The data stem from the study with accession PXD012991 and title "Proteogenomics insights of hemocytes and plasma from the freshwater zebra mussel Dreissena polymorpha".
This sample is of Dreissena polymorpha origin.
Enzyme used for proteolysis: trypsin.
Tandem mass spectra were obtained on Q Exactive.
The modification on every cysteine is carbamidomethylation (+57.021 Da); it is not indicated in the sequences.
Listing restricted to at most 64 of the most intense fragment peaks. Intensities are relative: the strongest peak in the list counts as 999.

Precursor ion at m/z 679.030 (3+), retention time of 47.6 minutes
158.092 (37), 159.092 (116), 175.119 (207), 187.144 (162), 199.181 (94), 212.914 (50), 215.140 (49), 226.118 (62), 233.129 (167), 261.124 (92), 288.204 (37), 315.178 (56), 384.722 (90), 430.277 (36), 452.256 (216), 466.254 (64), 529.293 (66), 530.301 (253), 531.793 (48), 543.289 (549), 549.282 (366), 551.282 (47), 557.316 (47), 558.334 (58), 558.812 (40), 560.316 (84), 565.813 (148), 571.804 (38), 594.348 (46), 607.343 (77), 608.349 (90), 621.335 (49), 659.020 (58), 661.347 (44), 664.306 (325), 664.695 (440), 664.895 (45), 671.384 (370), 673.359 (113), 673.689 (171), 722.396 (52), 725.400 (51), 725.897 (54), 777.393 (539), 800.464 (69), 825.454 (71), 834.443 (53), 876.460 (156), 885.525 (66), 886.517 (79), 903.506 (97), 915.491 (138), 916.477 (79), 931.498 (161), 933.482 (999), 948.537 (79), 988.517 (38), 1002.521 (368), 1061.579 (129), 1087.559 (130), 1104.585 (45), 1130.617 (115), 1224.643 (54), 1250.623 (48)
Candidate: TGRLDKPYK[Carbamyl]GVIDCTLR, strong
PTMs: carbamylation on K9; Monoisotopic mass: 2034.0680 Da; Explained intensity: 59%; Cleavages seen: 12 of 16; Protein match: ADP/ATP translocase (DPMN_023716, A0A9D4RBM8); Location: 51-67; Taxon: Dreissena polymorpha; Precursor neutral mass: 2034.068 Da; Stretches of unproven order: T1-R3, L4-D5, C14-T15
Marked peaks:
175.12,y1
288.20,y2
549.28,y4
664.31,y5
777.39,y6
876.46,y7
933.48,y8
1104.59,y9
315.18,b3
158.09,b3^2
543.29,b5
671.38,b6
384.72,b7^2
931.50,b8
466.25,b8^2
1087.56,y9-NH3
1250.62,y10-NH3
571.80,b10-NH3^2
621.34,b11-NH3^2
903.51,a8
673.36,precursor-NH3^3
187.14,internal TL-CO
215.14,internal TL
233.13,internal PY-CO
261.12,internal PY
560.32,internal KPYK[Carbamyl]
673.69,precursor-NH3^3 isotope